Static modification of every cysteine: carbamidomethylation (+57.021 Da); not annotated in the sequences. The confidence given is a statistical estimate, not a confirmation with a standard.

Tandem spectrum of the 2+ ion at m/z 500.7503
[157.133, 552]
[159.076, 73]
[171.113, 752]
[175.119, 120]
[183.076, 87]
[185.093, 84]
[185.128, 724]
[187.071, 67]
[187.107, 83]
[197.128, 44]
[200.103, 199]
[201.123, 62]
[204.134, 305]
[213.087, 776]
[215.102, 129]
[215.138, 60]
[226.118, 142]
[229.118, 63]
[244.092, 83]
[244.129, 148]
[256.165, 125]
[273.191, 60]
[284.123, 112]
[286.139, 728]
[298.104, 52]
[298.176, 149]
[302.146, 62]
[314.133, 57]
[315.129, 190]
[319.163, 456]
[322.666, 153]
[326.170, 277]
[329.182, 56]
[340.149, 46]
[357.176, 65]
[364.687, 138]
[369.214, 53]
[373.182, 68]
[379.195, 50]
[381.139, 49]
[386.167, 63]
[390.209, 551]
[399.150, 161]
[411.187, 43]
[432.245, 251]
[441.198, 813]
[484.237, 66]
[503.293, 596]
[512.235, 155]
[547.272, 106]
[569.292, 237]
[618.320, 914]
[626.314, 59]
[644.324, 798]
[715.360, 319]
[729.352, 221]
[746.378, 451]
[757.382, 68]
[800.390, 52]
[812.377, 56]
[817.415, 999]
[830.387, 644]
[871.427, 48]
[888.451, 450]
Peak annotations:
204.134,y2
319.163,y3
432.245,y4
547.272,y5
644.324,y6
322.666,y6^2+
715.360,y7
830.387,y8
171.113,b2
286.139,b3
357.176,b4
187.107,y2-NH3
626.314,y6-H2O
812.377,y8-H2O
329.182,a4
284.123,internal DAP
326.170,internal PDI
399.150,internal DAPD
441.198,internal PDID
569.292,internal PDIDK
Peptide candidates:
1) AVDAPDIDKG | high, 99%
Molecular formula: C42H69N11O17 | Monoisotopic mass: 999.4873 Da | Bonds covered: 7 of 9 | Source protein: Enoyl-[acyl-carrier-protein] reductase [NADH] (fabI-2, Q5LRI6) | Protein's organism: Ruegeria pomeroyi | Residues whose order the peaks leave open: A1-V2, K9-G10
Probably co-isolated: LAAQDIAGSR/2 at m/z 501.27, with y1 175.119, b2 185.128, b3 256.165, y4 390.209, y5 503.293, y6 618.320, y7 746.378, y8 817.415, y9 888.451

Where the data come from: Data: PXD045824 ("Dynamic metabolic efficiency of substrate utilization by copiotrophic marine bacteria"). Organisms in this study: Alteromonas macleodii and Ruegeria pomeroyi DSS-3. Experimental condition: strain: DSS-3; material: cells; medium: acetate. Digest: trypsin. Instrument used: Orbitrap Fusion.